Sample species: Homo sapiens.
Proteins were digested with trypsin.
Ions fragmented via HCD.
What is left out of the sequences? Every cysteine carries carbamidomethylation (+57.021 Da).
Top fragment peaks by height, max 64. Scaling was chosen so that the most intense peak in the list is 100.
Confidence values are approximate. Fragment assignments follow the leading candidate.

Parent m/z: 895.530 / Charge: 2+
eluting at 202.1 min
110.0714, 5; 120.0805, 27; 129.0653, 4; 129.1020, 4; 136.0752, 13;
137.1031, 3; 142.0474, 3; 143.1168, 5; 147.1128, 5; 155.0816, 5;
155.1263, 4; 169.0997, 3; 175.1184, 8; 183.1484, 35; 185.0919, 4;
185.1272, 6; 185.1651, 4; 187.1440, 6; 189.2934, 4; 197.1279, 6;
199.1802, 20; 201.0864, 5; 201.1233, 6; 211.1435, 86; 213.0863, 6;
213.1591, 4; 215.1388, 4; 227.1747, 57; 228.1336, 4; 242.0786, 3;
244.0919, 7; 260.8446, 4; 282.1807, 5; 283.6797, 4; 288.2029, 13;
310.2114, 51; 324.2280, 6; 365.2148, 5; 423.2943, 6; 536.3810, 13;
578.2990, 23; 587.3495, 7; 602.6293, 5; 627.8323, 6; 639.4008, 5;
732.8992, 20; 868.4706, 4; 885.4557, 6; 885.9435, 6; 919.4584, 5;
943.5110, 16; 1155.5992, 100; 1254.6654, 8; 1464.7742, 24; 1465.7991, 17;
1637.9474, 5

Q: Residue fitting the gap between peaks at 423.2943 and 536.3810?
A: The step is 113.0867; leucine or isoleucine (L/I) has residue mass 113.0841 and matches it.

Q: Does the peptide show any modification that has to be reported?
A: Yes (deamidation on Q14).

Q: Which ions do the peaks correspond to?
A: 175.1184 y1, 183.1484 internal-PL-CO, 185.0919 internal-PD-CO, 185.1651 internal-LV-CO, 197.1279 internal-VP, 199.1802 a2, 201.0864 internal-AQ[Deamidated], 211.1435 internal-PL, 213.0863 internal-PD, 213.1591 internal-LV, 227.1747 b2, 244.0919 internal-QD, 288.2029 y2, 310.2114 internal-LVP, 423.2943 b4, 536.3810 b5, 578.2990 y10^2+, 587.3495 y5, 627.8323 y11^2+, 732.8992 y13^2+, 943.5110 y8, 1155.5992 y10, 1254.6654 y11

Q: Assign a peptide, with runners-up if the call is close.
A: LLVPLVPDLQDVAQ[Deamidated]LR
Estimated confidence: 0.90

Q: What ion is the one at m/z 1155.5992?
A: The ion y10 gives the peak at m/z 1155.5992; it corresponds to the last 10 residues (PDLQDVAQLR), charge 1+.

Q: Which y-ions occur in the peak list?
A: y1, y2, y5, y8, y10, y11 and y13.

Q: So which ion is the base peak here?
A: The annotation at m/z 1155.5992 is y10, which stands for the last 10 residues (PDLQDVAQLR), charge 1+.

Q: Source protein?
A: Extended synaptotagmin-1 (ESYT1, Q9BSJ8), residues 308 to 323.